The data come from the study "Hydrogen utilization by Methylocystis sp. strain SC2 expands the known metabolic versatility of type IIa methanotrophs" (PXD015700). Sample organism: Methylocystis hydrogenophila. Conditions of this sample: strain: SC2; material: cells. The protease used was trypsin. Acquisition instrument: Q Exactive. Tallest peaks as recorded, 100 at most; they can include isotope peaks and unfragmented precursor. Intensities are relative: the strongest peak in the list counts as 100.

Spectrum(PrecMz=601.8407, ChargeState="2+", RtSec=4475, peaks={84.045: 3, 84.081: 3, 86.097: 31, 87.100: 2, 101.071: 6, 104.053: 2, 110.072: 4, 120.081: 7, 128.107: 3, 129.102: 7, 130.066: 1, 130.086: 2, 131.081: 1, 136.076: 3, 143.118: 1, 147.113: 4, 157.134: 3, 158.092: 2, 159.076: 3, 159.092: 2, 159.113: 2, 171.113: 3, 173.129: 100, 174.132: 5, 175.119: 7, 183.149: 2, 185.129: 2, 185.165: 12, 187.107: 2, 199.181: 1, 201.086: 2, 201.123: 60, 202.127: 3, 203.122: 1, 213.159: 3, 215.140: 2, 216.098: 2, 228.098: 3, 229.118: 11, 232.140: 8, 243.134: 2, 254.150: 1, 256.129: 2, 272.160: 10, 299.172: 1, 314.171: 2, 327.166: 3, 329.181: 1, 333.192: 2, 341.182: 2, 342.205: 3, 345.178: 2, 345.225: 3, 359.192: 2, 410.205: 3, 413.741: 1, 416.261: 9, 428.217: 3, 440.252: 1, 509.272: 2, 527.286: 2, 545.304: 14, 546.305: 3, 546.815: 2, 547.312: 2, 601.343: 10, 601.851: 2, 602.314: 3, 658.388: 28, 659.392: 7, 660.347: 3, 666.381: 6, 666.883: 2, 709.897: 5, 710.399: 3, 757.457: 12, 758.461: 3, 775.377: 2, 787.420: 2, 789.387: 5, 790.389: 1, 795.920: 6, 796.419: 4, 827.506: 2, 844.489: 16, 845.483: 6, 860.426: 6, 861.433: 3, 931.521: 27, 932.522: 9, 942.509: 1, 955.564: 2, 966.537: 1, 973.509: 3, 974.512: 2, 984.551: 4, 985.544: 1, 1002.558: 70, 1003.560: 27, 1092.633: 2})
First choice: TVASSVIEAIGR (0.99)
PTMs: none | Protein match: Cysteine synthase A (EHO51_06655, A0A3G8M3C0) | Location: 2-13 | Neutral mass: 1201.667 Da | Residues whose order the peaks leave open: T1-V2, V6-I7
Annotation: 84.05 imm E-H2O, 86.10 imm L/I, 87.10 imm L/I isotope, 131.08 int(AS-CO), 143.12 int(VA-CO), 157.13 int(AI-CO), 158.09 y1-NH3, 159.08 int(AS), 159.11 int(SV-CO), 171.11 int(VA), 173.13 a2, 174.13 a2 isotope, 175.12 y1, 185.13 int(AI), 185.17 int(VI-CO), 187.11 int(SV), 201.09 int(EA), 201.12 b2, 202.13 b2 isotope, 213.16 int(VI), 215.14 int(IE-CO), 232.14 y2, 243.13 int(IE), 254.15 b3-H2O, 272.16 b3, 314.17 int(IEA), 341.18 b4-H2O, 342.21 int(VIE), 345.18 int(VASS), 345.23 y3, 359.19 b4, 413.74 y8-H2O^2+, 416.26 y4, 428.22 b5-H2O, 527.29 b6-H2O, 545.30 y5, 546.31 y5 isotope, 547.31 y5 2nd isotope, 757.46 y7, 758.46 y7 isotope, 787.42 b8, 844.49 y8, 931.52 y9, 932.52 y9 isotope, 984.55 y10-H2O, 1002.56 y10, 1003.56 y10 isotope